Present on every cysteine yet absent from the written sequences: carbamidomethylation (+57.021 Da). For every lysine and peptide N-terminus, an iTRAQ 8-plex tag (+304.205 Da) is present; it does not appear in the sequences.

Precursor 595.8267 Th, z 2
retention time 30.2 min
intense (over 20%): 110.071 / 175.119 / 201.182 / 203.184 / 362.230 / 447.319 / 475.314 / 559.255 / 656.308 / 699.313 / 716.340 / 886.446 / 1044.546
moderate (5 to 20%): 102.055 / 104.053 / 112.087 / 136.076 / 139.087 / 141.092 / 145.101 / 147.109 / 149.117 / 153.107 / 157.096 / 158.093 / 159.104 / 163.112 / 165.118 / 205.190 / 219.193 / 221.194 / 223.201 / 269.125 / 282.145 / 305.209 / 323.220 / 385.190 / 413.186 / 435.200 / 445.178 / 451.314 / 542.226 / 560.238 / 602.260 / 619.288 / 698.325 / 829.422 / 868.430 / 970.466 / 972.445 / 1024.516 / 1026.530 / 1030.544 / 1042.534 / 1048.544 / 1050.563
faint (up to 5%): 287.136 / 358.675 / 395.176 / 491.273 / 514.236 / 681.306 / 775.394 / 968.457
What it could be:
- GLPPSMER | 0.98
Elemental formula: C44[13C]7H87N14[15N]O15S
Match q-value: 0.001
Fragment ions: b1 (362.230), y6 (716.340), y1 (175.119), y6-NH3 (699.313), b2 (475.314), a2 (447.319), y5 (619.288), PPSME internal (542.226), y5-NH3 (602.260), y7 (829.422), PPS internal (282.145), PPSM internal (413.186), imm(M) (104.053), imm(R-NH3) (112.087), y6-H2O (698.325), y1-NH3 (158.093), PSME internal (445.178), imm(E) (102.055), y3 (435.200), y2-NH3 (287.136), y6++ (358.675)

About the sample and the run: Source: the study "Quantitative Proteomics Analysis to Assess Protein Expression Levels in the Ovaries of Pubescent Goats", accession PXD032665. Sample from Capra hircus. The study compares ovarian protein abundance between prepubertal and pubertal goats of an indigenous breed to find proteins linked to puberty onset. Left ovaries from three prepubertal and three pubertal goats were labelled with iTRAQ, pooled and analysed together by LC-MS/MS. Sample conditions: strain: Anhui white goat; material: ovary; itraq mix: prepubertal and pubertal ovaries. Proteolytic enzyme: trypsin. Acquisition was done on Q Exactive HF.